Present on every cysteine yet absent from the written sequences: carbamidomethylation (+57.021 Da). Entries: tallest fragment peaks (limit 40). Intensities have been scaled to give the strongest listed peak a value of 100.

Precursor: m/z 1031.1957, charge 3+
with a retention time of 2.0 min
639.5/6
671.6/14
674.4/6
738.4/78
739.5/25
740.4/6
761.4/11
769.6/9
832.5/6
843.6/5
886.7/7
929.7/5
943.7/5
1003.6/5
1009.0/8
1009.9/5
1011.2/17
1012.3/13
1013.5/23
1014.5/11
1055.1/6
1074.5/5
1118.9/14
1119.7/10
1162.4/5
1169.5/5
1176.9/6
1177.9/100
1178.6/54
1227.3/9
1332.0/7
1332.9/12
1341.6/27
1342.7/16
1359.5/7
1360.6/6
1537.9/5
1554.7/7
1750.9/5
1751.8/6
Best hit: GEIEPLVPWGELSM[+15.9949]PVPGLELASWIEAR, probability 0.90
Mods: oxidation on M14
Elemental formula: C142H219N33O42S
Calculated mass: 3090.5736 Da
Precursor error: -2.7 ppm
Share of listed intensity explained: 61%
Cleavages seen: 10 of 27
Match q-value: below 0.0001
Identified fragments:
y21^2+ 1177.9
b7 738.4
y12 1341.6
b7 iso1 739.5
y12 iso1 1342.7
y12^2+ 671.6
y6 761.4
y14^2+ 769.6
y22^2+ 1227.3
y16^2+ 886.7
b14 1554.7
b25^2+ 1359.5
b6 639.5
y7 832.5
b16 iso1 1751.8
y5 674.4
b9-H2O 1003.6
y9 1074.5
b16 1750.9
y14 1537.9

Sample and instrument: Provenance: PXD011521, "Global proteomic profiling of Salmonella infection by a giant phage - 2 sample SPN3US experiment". Digestion of the proteins employed trypsin. What were the spectra measured on? LTQ Orbitrap Velos. Low-resolution MS/MS; allow 0.5 m/z on fragment masses.